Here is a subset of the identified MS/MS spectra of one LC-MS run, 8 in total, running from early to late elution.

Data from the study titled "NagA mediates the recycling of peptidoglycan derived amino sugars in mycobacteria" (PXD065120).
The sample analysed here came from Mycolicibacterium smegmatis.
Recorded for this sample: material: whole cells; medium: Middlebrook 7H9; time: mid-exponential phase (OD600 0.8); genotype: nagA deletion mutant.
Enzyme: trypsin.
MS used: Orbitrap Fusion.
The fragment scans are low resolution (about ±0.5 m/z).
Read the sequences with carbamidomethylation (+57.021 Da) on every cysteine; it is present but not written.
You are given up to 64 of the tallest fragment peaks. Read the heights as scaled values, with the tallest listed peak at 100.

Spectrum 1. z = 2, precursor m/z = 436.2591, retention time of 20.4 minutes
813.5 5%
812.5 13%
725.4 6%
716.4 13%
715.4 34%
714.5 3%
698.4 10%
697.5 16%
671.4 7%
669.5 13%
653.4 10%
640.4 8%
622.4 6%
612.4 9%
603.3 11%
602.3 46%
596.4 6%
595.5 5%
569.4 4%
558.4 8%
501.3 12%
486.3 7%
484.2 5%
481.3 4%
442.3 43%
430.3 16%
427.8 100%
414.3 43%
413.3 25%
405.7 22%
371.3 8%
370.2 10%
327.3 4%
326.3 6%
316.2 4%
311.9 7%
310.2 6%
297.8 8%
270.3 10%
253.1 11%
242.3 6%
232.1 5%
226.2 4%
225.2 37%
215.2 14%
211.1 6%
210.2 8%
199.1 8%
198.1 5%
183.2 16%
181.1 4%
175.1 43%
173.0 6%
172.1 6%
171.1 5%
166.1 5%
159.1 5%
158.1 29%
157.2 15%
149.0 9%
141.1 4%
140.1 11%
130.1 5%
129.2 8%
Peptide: RLTAPTGR [0.99]
Formula: C36H66N14O11 | Share of listed intensity explained: 48%
Assigned peaks:
813.5 5% unassigned
812.5 13% unassigned
725.4 6% unassigned
716.4 13% y7+i
715.4 34% y7
714.5 3% unassigned
698.4 10% unassigned
697.5 16% b7
671.4 7% unassigned
669.5 13% a7
653.4 10% unassigned
640.4 8% b6
622.4 6% b6-H2O
612.4 9% a6
603.3 11% y6+i
602.3 46% y6
596.4 6% unassigned
595.5 5% unassigned
569.4 4% unassigned
558.4 8% unassigned
501.3 12% y5
486.3 7% unassigned
484.2 5% y5-NH3
481.3 4% unassigned
442.3 43% b4
430.3 16% y4
427.8 100% unassigned
414.3 43% unassigned
413.3 25% y4-NH3
405.7 22% unassigned
371.3 8% b3
370.2 10% unassigned
327.3 4% unassigned
326.3 6% unassigned
316.2 4% y3-NH3
311.9 7% unassigned
310.2 6% unassigned
297.8 8% unassigned
270.3 10% b2
253.1 11% b2-NH3
242.3 6% unassigned
232.1 5% y2
226.2 4% unassigned
225.2 37% unassigned
215.2 14% y2-NH3
211.1 6% unassigned
210.2 8% unassigned
199.1 8% unassigned
198.1 5% unassigned
183.2 16% unassigned
181.1 4% unassigned
175.1 43% y1
173.0 6% unassigned
172.1 6% unassigned
171.1 5% unassigned
166.1 5% unassigned
159.1 5% unassigned
158.1 29% y1-NH3
157.2 15% y1-H2O
149.0 9% unassigned
141.1 4% unassigned
140.1 11% unassigned
130.1 5% unassigned
129.2 8% a1

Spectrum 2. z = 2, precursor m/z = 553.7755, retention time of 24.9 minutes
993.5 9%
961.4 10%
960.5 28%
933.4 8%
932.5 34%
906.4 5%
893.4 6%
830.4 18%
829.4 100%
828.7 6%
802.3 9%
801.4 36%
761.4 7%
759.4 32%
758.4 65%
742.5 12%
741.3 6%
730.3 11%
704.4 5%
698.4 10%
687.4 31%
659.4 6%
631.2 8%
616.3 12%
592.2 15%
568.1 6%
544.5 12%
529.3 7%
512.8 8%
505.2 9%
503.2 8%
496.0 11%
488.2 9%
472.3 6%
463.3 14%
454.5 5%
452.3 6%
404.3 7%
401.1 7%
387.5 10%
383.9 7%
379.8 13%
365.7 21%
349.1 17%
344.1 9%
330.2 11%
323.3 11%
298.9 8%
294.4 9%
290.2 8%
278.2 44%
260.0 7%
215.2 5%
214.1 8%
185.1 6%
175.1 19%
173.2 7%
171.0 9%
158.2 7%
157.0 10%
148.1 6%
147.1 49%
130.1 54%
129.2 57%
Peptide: LGGSSLSGDTGR [0.90]
Formula: C43H75N15O19 | Share of listed intensity explained: 13% | Taxon: Mycolicibacterium smegmatis
Assigned peaks:
993.5 9% y11
961.4 10% unassigned
960.5 28% unassigned
933.4 8% b11+i
932.5 34% b11
906.4 5% unassigned
893.4 6% unassigned
830.4 18% unassigned
829.4 100% unassigned
828.7 6% unassigned
802.3 9% unassigned
801.4 36% unassigned
761.4 7% unassigned
759.4 32% unassigned
758.4 65% unassigned
742.5 12% unassigned
741.3 6% unassigned
730.3 11% unassigned
704.4 5% unassigned
698.4 10% unassigned
687.4 31% unassigned
659.4 6% b8
631.2 8% unassigned
616.3 12% unassigned
592.2 15% y6
568.1 6% unassigned
544.5 12% unassigned
529.3 7% unassigned
512.8 8% unassigned
505.2 9% y5
503.2 8% unassigned
496.0 11% unassigned
488.2 9% y5-NH3 or y11-H2O(2+)
472.3 6% unassigned
463.3 14% unassigned
454.5 5% unassigned
452.3 6% unassigned
404.3 7% unassigned
401.1 7% unassigned
387.5 10% unassigned
383.9 7% unassigned
379.8 13% unassigned
365.7 21% unassigned
349.1 17% unassigned
344.1 9% unassigned
330.2 11% unassigned
323.3 11% unassigned
298.9 8% unassigned
294.4 9% unassigned
290.2 8% unassigned
278.2 44% unassigned
260.0 7% unassigned
215.2 5% unassigned
214.1 8% y2-H2O
185.1 6% unassigned
175.1 19% y1
173.2 7% unassigned
171.0 9% b2
158.2 7% unassigned
157.0 10% y1-H2O
148.1 6% unassigned
147.1 49% unassigned
130.1 54% unassigned
129.2 57% unassigned

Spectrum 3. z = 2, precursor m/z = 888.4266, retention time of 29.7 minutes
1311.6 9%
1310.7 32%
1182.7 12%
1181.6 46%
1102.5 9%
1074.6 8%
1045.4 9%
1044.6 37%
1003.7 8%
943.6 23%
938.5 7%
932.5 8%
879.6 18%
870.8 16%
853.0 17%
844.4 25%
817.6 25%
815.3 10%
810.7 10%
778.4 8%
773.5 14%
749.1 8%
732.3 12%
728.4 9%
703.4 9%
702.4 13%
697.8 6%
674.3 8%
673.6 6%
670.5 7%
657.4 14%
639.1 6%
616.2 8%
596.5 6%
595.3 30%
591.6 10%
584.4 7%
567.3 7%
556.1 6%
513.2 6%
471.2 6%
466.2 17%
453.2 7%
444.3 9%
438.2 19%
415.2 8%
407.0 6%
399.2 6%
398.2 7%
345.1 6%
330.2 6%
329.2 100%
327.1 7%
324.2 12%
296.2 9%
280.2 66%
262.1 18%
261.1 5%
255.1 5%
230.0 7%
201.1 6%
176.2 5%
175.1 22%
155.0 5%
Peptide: AAHWEHTVAVTEDGPR [0.99]
Formula: C77H114N24O25 | Share of listed intensity explained: 74% | Taxon: Mycolicibacterium smegmatis
Assigned peaks:
1311.6 9% y12+i
1310.7 32% y12
1182.7 12% y11+i
1181.6 46% y11
1102.5 9% b10
1074.6 8% a10
1045.4 9% y10+i
1044.6 37% y10
1003.7 8% b9
943.6 23% y9
938.5 7% unassigned
932.5 8% b8
879.6 18% prec-H2O(2+)
870.8 16% unassigned
853.0 17% y15(2+)
844.4 25% y8
817.6 25% y14(2+)
815.3 10% b7-H2O
810.7 10% unassigned
778.4 8% unassigned
773.5 14% y7
749.1 8% y13(2+)
732.3 12% b6
728.4 9% unassigned
703.4 9% unassigned
702.4 13% unassigned
697.8 6% unassigned
674.3 8% y6
673.6 6% unassigned
670.5 7% unassigned
657.4 14% y6-NH3
639.1 6% unassigned
616.2 8% unassigned
596.5 6% b5+i
595.3 30% b5
591.6 10% y11(2+)
584.4 7% unassigned
567.3 7% a5
556.1 6% unassigned
513.2 6% unassigned
471.2 6% unassigned
466.2 17% b4
453.2 7% unassigned
444.3 9% y4
438.2 19% a4
415.2 8% unassigned
407.0 6% unassigned
399.2 6% unassigned
398.2 7% unassigned
345.1 6% unassigned
330.2 6% unassigned
329.2 100% y3
327.1 7% unassigned
324.2 12% unassigned
296.2 9% unassigned
280.2 66% b3
262.1 18% b3-H2O
261.1 5% unassigned
255.1 5% y2-NH3
230.0 7% unassigned
201.1 6% unassigned
176.2 5% unassigned
175.1 22% y1
155.0 5% unassigned

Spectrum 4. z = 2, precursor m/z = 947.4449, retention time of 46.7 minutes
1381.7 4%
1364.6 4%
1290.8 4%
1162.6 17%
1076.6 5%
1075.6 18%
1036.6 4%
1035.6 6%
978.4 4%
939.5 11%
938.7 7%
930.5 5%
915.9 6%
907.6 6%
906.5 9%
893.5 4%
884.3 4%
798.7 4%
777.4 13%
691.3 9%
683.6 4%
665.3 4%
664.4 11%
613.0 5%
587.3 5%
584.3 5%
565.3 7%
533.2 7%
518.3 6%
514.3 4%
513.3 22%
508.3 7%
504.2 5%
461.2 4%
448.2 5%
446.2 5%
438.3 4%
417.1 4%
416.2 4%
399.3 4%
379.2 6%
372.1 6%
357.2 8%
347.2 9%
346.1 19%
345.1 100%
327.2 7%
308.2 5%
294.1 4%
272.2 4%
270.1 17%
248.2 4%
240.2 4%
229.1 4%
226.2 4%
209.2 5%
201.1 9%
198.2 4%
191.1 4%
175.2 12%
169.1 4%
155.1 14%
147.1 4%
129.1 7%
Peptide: HAVAEGVLEESSTAPAPGDG [0.99]
Formula: C79H124N22O32 | Share of listed intensity explained: 47% | Taxon: Mycolicibacterium smegmatis
Assigned peaks:
1381.7 4% b14
1364.6 4% unassigned
1290.8 4% unassigned
1162.6 17% unassigned
1076.6 5% unassigned
1075.6 18% unassigned
1036.6 4% b10+i
1035.6 6% b10
978.4 4% unassigned
939.5 11% unassigned
938.7 7% prec-H2O(2+)
930.5 5% unassigned
915.9 6% unassigned
907.6 6% b9+i
906.5 9% b9
893.5 4% unassigned
884.3 4% unassigned
798.7 4% unassigned
777.4 13% b8
691.3 9% b14(2+)
683.6 4% unassigned
665.3 4% b7+i
664.4 11% b7
613.0 5% unassigned
587.3 5% unassigned
584.3 5% y7
565.3 7% b6
533.2 7% unassigned
518.3 6% unassigned
514.3 4% y6+i
513.3 22% y6
508.3 7% b5
504.2 5% unassigned
461.2 4% unassigned
448.2 5% unassigned
446.2 5% unassigned
438.3 4% unassigned
417.1 4% unassigned
416.2 4% y5
399.3 4% unassigned
379.2 6% b4
372.1 6% unassigned
357.2 8% unassigned
347.2 9% unassigned
346.1 19% unassigned
345.1 100% y4
327.2 7% y4-H2O
308.2 5% b3
294.1 4% unassigned
272.2 4% unassigned
270.1 17% unassigned
248.2 4% y3
240.2 4% unassigned
229.1 4% unassigned
226.2 4% unassigned
209.2 5% b2
201.1 9% unassigned
198.2 4% unassigned
191.1 4% unassigned
175.2 12% unassigned
169.1 4% unassigned
155.1 14% unassigned
147.1 4% unassigned
129.1 7% unassigned

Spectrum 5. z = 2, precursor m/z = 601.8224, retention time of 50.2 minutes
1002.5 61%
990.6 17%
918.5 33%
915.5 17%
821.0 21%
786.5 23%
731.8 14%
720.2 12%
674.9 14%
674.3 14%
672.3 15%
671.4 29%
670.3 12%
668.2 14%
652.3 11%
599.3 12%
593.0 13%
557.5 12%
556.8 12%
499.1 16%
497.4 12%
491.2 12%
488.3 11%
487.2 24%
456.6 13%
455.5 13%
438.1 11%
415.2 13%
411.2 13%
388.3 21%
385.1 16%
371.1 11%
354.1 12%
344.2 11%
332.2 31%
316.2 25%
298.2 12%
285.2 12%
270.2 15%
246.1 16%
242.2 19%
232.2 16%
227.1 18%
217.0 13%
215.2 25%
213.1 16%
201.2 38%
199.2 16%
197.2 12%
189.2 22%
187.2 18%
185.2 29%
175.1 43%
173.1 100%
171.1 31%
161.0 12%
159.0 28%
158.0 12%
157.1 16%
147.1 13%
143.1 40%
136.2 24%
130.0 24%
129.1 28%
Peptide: SISEDAIVAAAR [0.99]
Formula: C50H87N15O19 | Share of listed intensity explained: 33% | Taxon: Mycolicibacterium smegmatis
Assigned peaks:
1002.5 61% y10
990.6 17% unassigned
918.5 33% unassigned
915.5 17% y9
821.0 21% unassigned
786.5 23% y8
731.8 14% unassigned
720.2 12% unassigned
674.9 14% unassigned
674.3 14% unassigned
672.3 15% y7+i
671.4 29% y7
670.3 12% unassigned
668.2 14% unassigned
652.3 11% unassigned
599.3 12% unassigned
593.0 13% prec-H2O(2+)
557.5 12% unassigned
556.8 12% unassigned
499.1 16% unassigned
497.4 12% unassigned
491.2 12% unassigned
488.3 11% unassigned
487.2 24% y5
456.6 13% unassigned
455.5 13% unassigned
438.1 11% unassigned
415.2 13% unassigned
411.2 13% unassigned
388.3 21% y4
385.1 16% unassigned
371.1 11% unassigned
354.1 12% unassigned
344.2 11% unassigned
332.2 31% unassigned
316.2 25% unassigned
298.2 12% unassigned
285.2 12% unassigned
270.2 15% b3-H2O
246.1 16% y2
242.2 19% unassigned
232.2 16% unassigned
227.1 18% unassigned
217.0 13% unassigned
215.2 25% unassigned
213.1 16% unassigned
201.2 38% b2
199.2 16% unassigned
197.2 12% unassigned
189.2 22% unassigned
187.2 18% unassigned
185.2 29% unassigned
175.1 43% y1
173.1 100% a2
171.1 31% unassigned
161.0 12% unassigned
159.0 28% unassigned
158.0 12% unassigned
157.1 16% y1-H2O
147.1 13% unassigned
143.1 40% unassigned
136.2 24% unassigned
130.0 24% unassigned
129.1 28% unassigned

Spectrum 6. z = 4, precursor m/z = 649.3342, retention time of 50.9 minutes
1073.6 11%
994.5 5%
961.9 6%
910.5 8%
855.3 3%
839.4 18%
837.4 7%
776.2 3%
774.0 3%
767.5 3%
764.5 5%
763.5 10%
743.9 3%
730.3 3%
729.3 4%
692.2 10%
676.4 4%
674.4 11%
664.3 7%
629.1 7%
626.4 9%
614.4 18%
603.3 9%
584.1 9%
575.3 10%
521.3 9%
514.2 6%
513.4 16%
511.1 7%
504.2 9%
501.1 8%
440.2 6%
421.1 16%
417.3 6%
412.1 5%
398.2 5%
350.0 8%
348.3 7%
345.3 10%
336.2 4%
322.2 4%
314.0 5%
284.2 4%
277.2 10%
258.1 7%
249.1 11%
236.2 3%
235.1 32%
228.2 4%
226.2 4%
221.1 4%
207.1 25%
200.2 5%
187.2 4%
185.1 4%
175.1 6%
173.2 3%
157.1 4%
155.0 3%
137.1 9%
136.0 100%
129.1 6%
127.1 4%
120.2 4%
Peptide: LADDHGFTTFYVPEHTHIPIKR [0.90]
Formula: C120H176N32O33 | Share of listed intensity explained: 34% | Taxon: Mycolicibacterium smegmatis
Assigned peaks:
1073.6 11% unassigned
994.5 5% unassigned
961.9 6% unassigned
910.5 8% unassigned
855.3 3% unassigned
839.4 18% b8-H2O
837.4 7% unassigned
776.2 3% unassigned
774.0 3% unassigned
767.5 3% unassigned
764.5 5% y6+i
763.5 10% y6
743.9 3% unassigned
730.3 3% unassigned
729.3 4% unassigned
692.2 10% unassigned
676.4 4% unassigned
674.4 11% unassigned
664.3 7% unassigned
629.1 7% unassigned
626.4 9% y5
614.4 18% y10(2+)
603.3 9% unassigned
584.1 9% unassigned
575.3 10% unassigned
521.3 9% unassigned
514.2 6% y4+i
513.4 16% y4
511.1 7% unassigned
504.2 9% unassigned
501.1 8% unassigned
440.2 6% unassigned
421.1 16% unassigned
417.3 6% unassigned
412.1 5% unassigned
398.2 5% unassigned
350.0 8% unassigned
348.3 7% unassigned
345.3 10% unassigned
336.2 4% unassigned
322.2 4% unassigned
314.0 5% unassigned
284.2 4% unassigned
277.2 10% unassigned
258.1 7% unassigned
249.1 11% unassigned
236.2 3% unassigned
235.1 32% unassigned
228.2 4% unassigned
226.2 4% unassigned
221.1 4% unassigned
207.1 25% unassigned
200.2 5% unassigned
187.2 4% unassigned
185.1 4% b2
175.1 6% y1
173.2 3% unassigned
157.1 4% unassigned
155.0 3% unassigned
137.1 9% unassigned
136.0 100% imm Y
129.1 6% unassigned
127.1 4% unassigned
120.2 4% imm F

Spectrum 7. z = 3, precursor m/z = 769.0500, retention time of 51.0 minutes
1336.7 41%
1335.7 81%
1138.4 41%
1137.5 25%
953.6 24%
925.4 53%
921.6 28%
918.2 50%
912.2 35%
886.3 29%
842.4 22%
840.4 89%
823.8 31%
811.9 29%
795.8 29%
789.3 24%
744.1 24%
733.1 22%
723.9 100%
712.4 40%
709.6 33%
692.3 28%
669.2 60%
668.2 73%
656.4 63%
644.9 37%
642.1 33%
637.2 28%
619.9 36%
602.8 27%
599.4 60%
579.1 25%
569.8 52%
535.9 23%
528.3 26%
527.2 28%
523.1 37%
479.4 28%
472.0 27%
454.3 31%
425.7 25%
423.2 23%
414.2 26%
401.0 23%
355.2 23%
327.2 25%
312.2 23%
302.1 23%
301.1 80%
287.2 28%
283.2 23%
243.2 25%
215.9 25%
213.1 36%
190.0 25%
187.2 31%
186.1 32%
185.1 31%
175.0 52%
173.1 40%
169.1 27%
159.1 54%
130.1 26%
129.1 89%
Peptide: DGQVAGVGGTQPTGGPHAEVMALR [0.99]
Formula: C96H157N31O33S | Share of listed intensity explained: 30% | Taxon: Mycolicibacterium smegmatis
Assigned peaks:
1336.7 41% y13+i
1335.7 81% y13
1138.4 41% unassigned
1137.5 25% y11
953.6 24% y20(2+)
925.4 53% unassigned
921.6 28% unassigned
918.2 50% y19(2+)
912.2 35% unassigned
886.3 29% unassigned
842.4 22% b10
840.4 89% y17(2+)
823.8 31% unassigned
811.9 29% y16(2+)
795.8 29% unassigned
789.3 24% y7
744.1 24% unassigned
733.1 22% unassigned
723.9 100% unassigned
712.4 40% unassigned
709.6 33% unassigned
692.3 28% unassigned
669.2 60% unassigned
668.2 73% y13(2+)
656.4 63% unassigned
644.9 37% unassigned
642.1 33% b15(2+)
637.2 28% unassigned
619.9 36% y12(2+)
602.8 27% unassigned
599.4 60% unassigned
579.1 25% unassigned
569.8 52% unassigned
535.9 23% unassigned
528.3 26% unassigned
527.2 28% unassigned
523.1 37% unassigned
479.4 28% unassigned
472.0 27% unassigned
454.3 31% unassigned
425.7 25% unassigned
423.2 23% unassigned
414.2 26% unassigned
401.0 23% unassigned
355.2 23% unassigned
327.2 25% unassigned
312.2 23% unassigned
302.1 23% unassigned
301.1 80% b3
287.2 28% unassigned
283.2 23% b3-H2O
243.2 25% unassigned
215.9 25% unassigned
213.1 36% unassigned
190.0 25% unassigned
187.2 31% unassigned
186.1 32% unassigned
185.1 31% unassigned
175.0 52% y1
173.1 40% b2
169.1 27% unassigned
159.1 54% unassigned
130.1 26% unassigned
129.1 89% unassigned

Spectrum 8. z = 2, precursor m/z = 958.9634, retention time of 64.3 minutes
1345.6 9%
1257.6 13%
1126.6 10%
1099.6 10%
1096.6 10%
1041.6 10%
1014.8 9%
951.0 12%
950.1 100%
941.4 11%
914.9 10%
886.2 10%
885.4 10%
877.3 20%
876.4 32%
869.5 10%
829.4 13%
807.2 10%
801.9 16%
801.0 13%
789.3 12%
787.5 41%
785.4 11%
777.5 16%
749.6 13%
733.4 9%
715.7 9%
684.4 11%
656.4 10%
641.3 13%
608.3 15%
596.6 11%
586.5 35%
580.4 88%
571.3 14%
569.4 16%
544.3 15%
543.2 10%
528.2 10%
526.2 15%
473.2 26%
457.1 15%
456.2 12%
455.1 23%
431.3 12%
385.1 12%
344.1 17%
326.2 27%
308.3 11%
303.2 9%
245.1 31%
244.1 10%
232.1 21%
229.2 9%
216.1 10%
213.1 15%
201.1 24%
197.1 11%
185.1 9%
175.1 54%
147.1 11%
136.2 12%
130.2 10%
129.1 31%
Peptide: EVDEVADESLEDLAARR [0.90]
Formula: C78H129N23O33 | Share of listed intensity explained: 42% | Taxon: Mycolicibacterium smegmatis
Assigned peaks:
1345.6 9% y12
1257.6 13% y11-NH3
1126.6 10% unassigned
1099.6 10% unassigned
1096.6 10% unassigned
1041.6 10% unassigned
1014.8 9% unassigned
951.0 12% unassigned
950.1 100% prec-H2O(2+)
941.4 11% unassigned
914.9 10% unassigned
886.2 10% unassigned
885.4 10% unassigned
877.3 20% unassigned
876.4 32% unassigned
869.5 10% unassigned
829.4 13% unassigned
807.2 10% unassigned
801.9 16% unassigned
801.0 13% unassigned
789.3 12% unassigned
787.5 41% y14(2+)
785.4 11% unassigned
777.5 16% unassigned
749.6 13% unassigned
733.4 9% unassigned
715.7 9% unassigned
684.4 11% y6-NH3
656.4 10% unassigned
641.3 13% unassigned
608.3 15% unassigned
596.6 11% unassigned
586.5 35% y5
580.4 88% y10(2+)
571.3 14% unassigned
569.4 16% y5-NH3
544.3 15% a5
543.2 10% unassigned
528.2 10% unassigned
526.2 15% unassigned
473.2 26% b4
457.1 15% unassigned
456.2 12% unassigned
455.1 23% b4-H2O
431.3 12% unassigned
385.1 12% unassigned
344.1 17% b3
326.2 27% unassigned
308.3 11% unassigned
303.2 9% unassigned
245.1 31% unassigned
244.1 10% unassigned
232.1 21% unassigned
229.2 9% b2
216.1 10% unassigned
213.1 15% unassigned
201.1 24% a2
197.1 11% unassigned
185.1 9% unassigned
175.1 54% y1
147.1 11% unassigned
136.2 12% unassigned
130.2 10% unassigned
129.1 31% unassigned